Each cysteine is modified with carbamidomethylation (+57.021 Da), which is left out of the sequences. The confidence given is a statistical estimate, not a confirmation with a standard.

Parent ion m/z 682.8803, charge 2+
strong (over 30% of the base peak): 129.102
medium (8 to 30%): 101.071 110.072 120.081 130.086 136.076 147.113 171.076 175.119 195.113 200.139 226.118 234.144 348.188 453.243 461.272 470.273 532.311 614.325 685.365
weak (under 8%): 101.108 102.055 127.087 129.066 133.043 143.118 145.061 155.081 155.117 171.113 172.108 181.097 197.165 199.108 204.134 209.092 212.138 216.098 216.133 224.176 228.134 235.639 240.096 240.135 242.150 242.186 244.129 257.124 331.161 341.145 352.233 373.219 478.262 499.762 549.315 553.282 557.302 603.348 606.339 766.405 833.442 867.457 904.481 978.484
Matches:
1. KLQQTYAALNSK [99%]
Mods: none
Theoretical neutral mass: 1363.7460 Da
Precursor error: +0.1 ppm
Share of listed intensity explained: 48%
Backbone bonds with an ion: 9 of 11
Species: Homo sapiens
Measured neutral mass: 1363.746 Da
Order not shown by the fragments: K1-L2
Annotation:
Imm-Q: 101.07
a(1)+: 101.11
y(1)-H2O+: 129.10
y(1)-NH3+: 130.09
Imm-Y: 136.08
y(1)+: 147.11
y(2)-H2O+: 216.13
b(2)-H2O+: 224.18
y(2)+: 234.14
b(2)+: 242.19
y(3)-NH3+: 331.16
y(3)+: 348.19
b(3)-H2O+: 352.23
y(4)+: 461.27
y(5)+: 532.31
y(10)-H2O++: 553.28
b(10)-H2O++: 557.30
y(6)+: 603.35
y(7)+: 766.41
b(7)+: 833.44
y(8)+: 867.46
b(8)+: 904.48
y(9)-NH3+: 978.48

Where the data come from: The sample was sourced from Homo sapiens. Conditions of this sample: material: lymph node metastasis tissue; clinical group: metastatic melanoma; extract: tryptic peptides, SCX fractionated; method: nano-LC C18, Q Exactive top10 DDA; fraction: SCX fraction 100 mM KCl. Fragmented by HCD.